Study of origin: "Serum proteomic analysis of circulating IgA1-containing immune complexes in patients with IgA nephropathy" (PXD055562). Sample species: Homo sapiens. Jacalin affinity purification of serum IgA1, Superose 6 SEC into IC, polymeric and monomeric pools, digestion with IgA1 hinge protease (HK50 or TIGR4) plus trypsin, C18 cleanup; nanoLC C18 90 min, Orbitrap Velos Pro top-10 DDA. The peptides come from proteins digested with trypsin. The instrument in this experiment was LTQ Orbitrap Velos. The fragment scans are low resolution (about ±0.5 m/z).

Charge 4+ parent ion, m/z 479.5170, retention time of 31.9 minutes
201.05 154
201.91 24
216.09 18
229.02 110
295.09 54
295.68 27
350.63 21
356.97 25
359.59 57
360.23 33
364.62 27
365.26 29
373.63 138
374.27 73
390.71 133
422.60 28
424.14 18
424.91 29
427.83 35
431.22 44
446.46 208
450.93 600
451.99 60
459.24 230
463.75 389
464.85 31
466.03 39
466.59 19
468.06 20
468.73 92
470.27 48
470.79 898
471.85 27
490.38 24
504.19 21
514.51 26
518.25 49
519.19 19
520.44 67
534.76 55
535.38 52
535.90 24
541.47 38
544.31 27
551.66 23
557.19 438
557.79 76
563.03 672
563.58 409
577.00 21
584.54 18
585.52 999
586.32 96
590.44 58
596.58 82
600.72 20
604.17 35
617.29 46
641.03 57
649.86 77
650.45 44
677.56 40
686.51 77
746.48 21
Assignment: DLKM[+15.9949]LETVRTPALHFK (prob. 99%)
Elemental formula: C86H143N23O24S
Precursor error: -0.4 ppm
Explained intensity: 32%
Backbone bonds with an ion: 6 of 15
Organism: Homo sapiens
Measured neutral mass: 1914.039 Da
Residues whose order the peaks leave open: D1-L2, K3-M4, T7-A12, H14-K16
Peaks accounted for: 201.05 a2 | 229.02 b2 | 373.63 b6²⁺ | 390.71 y10³⁺ | 431.22 y3 | 504.19 b4 | 544.31 y4 | 563.03 y14³⁺ | 585.52 y10²⁺ | 617.29 b5 | 746.48 b6